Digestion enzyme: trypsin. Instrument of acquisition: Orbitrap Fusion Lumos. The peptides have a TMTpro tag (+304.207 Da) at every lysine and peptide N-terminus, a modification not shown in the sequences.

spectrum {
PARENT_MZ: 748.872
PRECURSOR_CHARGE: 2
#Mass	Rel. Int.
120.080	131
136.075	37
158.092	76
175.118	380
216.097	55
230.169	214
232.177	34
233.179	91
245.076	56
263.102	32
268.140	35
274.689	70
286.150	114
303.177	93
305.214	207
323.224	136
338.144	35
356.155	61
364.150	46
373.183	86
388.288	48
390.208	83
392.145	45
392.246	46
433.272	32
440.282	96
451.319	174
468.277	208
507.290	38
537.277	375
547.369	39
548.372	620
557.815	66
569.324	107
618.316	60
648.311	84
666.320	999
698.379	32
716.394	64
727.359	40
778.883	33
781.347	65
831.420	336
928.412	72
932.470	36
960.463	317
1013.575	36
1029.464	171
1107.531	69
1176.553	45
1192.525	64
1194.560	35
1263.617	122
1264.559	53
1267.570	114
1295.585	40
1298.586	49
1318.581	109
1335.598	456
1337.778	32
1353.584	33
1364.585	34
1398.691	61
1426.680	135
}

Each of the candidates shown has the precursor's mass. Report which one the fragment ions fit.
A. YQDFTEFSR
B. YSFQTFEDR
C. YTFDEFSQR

Select C (YTFDEFSQR).

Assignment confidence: very high
Peak annotations: 175.118 y1, 303.177 y2, 390.208 y3, 537.277 y4, 666.320 y5, 781.347 y6, 928.412 y7, 1029.464 y8, 468.277 b1, 569.324 b2, 716.394 b3, 831.420 b4, 960.463 b5, 1107.531 b6, 1194.560 b7, 158.092 y1-NH3, 286.150 y2-NH3, 373.183 y3-NH3, 648.311 y5-H2O, 698.379 b3-H2O, 1176.553 b7-H2O, 440.282 a1, 932.470 a5, 216.097 internal SQ, 245.076 internal DE, 263.102 internal FD, 364.150 internal TFD, 392.145 internal FDE, 120.080 imm(F), 136.075 imm(Y), 305.214 whole tag